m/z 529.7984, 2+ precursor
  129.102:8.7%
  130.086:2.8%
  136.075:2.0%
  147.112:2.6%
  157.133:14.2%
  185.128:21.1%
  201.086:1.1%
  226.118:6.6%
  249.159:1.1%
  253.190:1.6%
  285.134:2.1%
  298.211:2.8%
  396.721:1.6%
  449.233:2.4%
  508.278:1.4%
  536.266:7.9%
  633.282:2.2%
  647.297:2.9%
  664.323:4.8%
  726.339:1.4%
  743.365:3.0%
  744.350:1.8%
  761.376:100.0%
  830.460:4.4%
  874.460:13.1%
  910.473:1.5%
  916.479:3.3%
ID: ALLPQSTSNK [0.90]
PTMs: none | Calculated monoisotopic mass: 1057.5768 Da | Explained intensity: 89% | Residues the ladder does not order: A1-L2, T7-N9
Peaks accounted for: y1 = 147.112 | y4 = 449.233 | y5 = 536.266 | y6 = 664.323 | y7 = 761.376 | y8 = 874.460 | b2 = 185.128 | b3 = 298.211 | y1-H2O = 129.102 | y1-NH3 = 130.086 | y6-NH3 = 647.297 | y7-H2O = 743.365 | y7-NH3 = 744.350 | a2 = 157.133 | internal PQ = 226.118

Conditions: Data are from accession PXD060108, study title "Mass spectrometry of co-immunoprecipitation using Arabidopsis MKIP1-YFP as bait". The sample derives from Arabidopsis thaliana. The sample: strain: Col-0; extract: anti-YFP co-immunoprecipitate. Digestion: trypsin. Data acquired on Q Exactive. Fragment peaks have been charge-reduced to 1+ wherever their charge could be determined.